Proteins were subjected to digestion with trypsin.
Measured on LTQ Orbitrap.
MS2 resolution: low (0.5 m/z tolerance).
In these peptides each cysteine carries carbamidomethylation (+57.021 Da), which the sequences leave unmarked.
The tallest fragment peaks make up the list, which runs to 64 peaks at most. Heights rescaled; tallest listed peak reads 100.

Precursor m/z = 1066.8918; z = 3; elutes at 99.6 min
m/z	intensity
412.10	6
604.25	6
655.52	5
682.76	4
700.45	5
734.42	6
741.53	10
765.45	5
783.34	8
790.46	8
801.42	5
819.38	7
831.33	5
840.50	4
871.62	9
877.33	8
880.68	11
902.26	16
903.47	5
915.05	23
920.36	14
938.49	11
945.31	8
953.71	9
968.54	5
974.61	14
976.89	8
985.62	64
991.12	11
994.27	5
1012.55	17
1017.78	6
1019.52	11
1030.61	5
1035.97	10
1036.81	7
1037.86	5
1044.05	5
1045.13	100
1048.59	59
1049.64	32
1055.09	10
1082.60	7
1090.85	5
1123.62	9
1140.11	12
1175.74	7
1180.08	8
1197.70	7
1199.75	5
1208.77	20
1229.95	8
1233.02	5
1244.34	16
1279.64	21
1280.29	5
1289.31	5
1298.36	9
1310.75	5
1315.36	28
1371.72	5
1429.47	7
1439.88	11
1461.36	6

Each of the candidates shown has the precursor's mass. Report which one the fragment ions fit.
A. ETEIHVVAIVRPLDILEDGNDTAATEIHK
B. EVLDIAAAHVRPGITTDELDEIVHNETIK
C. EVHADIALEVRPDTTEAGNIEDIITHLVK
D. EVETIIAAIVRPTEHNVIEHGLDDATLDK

EVLDIAAAHVRPGITTDELDEIVHNETIK, listed as B. Compare the matched b and y ions: 4 for A, 28 for B, 4 for C and 2 for D.

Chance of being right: 0.99
Peak assignments: 741.53 -> y6, 840.50 -> y7, 953.71 -> y8, 1082.60 -> y9, 1197.70 -> y10, 1310.75 -> y11, 1439.88 -> y12, 1012.55 -> y18²⁺, 1090.85 -> y19²⁺, 1140.11 -> y20²⁺, 1208.77 -> y21²⁺, 1244.34 -> y22²⁺, 1279.64 -> y23²⁺, 1315.36 -> y24²⁺, 877.33 -> y24³⁺, 915.05 -> y25³⁺, 1429.47 -> y26²⁺, 991.12 -> y27³⁺, 1175.74 -> b11, 880.68 -> b17²⁺, 945.31 -> b18²⁺, 1123.62 -> b21²⁺, 1229.95 -> b23²⁺, 1298.36 -> b24²⁺, 1199.75 -> y21-H2O²⁺, 765.45 -> b8-H2O, 1289.31 -> b24-H2O²⁺, 1461.36 -> b27-H2O²⁺